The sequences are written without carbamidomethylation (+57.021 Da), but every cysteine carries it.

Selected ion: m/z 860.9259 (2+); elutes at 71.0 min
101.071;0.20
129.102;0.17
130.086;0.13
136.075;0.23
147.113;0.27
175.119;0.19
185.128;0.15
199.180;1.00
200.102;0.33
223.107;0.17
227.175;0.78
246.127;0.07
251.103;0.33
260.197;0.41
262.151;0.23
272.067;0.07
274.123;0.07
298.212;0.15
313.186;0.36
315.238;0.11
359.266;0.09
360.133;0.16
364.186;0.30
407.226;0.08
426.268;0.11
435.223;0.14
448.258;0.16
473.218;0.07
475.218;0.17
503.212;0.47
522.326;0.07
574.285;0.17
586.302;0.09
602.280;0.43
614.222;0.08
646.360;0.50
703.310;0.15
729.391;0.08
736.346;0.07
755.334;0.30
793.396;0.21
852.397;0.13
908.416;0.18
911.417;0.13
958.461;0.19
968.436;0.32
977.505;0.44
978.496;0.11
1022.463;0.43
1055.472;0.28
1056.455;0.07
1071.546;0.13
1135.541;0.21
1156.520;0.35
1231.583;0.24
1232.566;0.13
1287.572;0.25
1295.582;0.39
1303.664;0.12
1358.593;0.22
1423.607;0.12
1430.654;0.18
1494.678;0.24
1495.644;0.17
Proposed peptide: IIAQCLNDM[+15.9949]PTGMIK
Match probability: 99%
Mods: oxidation on M9 | Elemental formula: C72H125N19O23S3 | Share of listed intensity explained: 51% | Cleavages seen: 11 of 14 | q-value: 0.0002 | From protein: NADH dehydrogenase [ubiquinone] iron-sulfur protein 2 (AXG93_3036s1170, A0A176W783) | Protein's organism: Marchantia polymorpha | Order taken from the database: P10-T11, G12-M13
Ion assignments:
mz,ion
101.07,imm. Q
129.10,y1-H2O
130.09,y1-NH3
147.11,y1
199.18,a2
227.18,b2
260.20,y2
298.21,b3
313.19,int IAQ
360.13,int AQC
426.27,b4
448.26,y4
473.22,int IAQC
586.30,b5
646.36,y6
703.31,y12-H2O²⁺
729.39,y7-CH4SO
793.40,y7
852.40,precursor-NH3²⁺
908.42,y8
911.42,b8-NH3
958.46,y9-CH4SO
1022.46,y9
1071.55,y10-CH4SO
1135.54,y10
1231.58,y11-CH4SO
1295.58,y11
1494.68,y13
Probably mixed in: SYLAMTSGGVGAYSDSR (2+), giving y1 175.12, b2 251.10, y2 262.15, b3 364.19, b4 435.22, y7 755.33, y10 968.44, y11 1055.47, y12 1156.52, y14 1358.59

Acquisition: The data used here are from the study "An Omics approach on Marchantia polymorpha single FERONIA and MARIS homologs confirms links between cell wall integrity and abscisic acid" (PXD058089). Sample origin: Marchantia polymorpha. Sample details: run type: fraction series; material: thallus with rhizoids; pooled conditions: Tak-1, Tak-2, Mpfer-1, Mpmri-1; extract: strong cation exchange fractionation; fraction: SCX fraction 6. Protein cleavage by trypsin. Tandem mass spectra were obtained on Q Exactive Plus by means of HCD fragmentation.